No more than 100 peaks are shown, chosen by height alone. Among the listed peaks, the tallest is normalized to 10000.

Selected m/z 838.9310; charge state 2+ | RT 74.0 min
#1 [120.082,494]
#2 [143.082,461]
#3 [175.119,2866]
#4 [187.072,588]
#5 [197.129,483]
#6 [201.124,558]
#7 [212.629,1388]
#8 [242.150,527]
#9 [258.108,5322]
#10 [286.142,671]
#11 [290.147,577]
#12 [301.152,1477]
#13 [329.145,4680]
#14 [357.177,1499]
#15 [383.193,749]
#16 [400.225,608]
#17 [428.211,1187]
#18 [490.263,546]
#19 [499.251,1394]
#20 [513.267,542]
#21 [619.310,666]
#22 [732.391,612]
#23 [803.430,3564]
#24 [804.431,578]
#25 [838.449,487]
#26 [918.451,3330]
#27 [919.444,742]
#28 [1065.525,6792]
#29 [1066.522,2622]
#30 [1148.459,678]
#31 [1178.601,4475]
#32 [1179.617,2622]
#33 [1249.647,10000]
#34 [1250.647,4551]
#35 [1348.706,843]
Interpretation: AADAVALFDAIETVDR
ID confidence: confident
Chemical formula: C73H117N19O26 | Theoretical neutral mass: 1675.8417 Da | Precursor mass error: +3.4 ppm | Intensity explained: 88% | Bond coverage: 13 of 15 | Source protein: Pyridoxal phosphate homeostasis protein (BruAb1_1788, Q57B79) | Protein positions: 89-104
Assigned peaks: 120.082: immonium F, 143.082: b(2), 175.119: y(1), 187.072: int. AD, 201.124: int. TV, 242.150: int. AVA, 258.108: b(3), 286.142: int. DAV, 290.147: y(2), 301.152: a(4), 329.145: b(4), 357.177: int. ADAV, 428.211: b(5), 490.263: y(4), 499.251: b(6), 619.310: y(5), 732.391: y(6), 803.430: y(7), 804.431: y(7) isotope, 918.451: y(8), 1065.525: y(9), 1066.522: y(9) isotope, 1178.601: y(10), 1249.647: y(11), 1250.647: y(11) isotope, 1348.706: y(12)

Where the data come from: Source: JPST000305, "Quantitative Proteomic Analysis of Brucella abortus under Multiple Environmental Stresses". The sample under study is from Brucella abortus. Sample details: strain: 104-M; material: cells. Protease used: trypsin. The mass spectrometer used for acquisition was Q Exactive.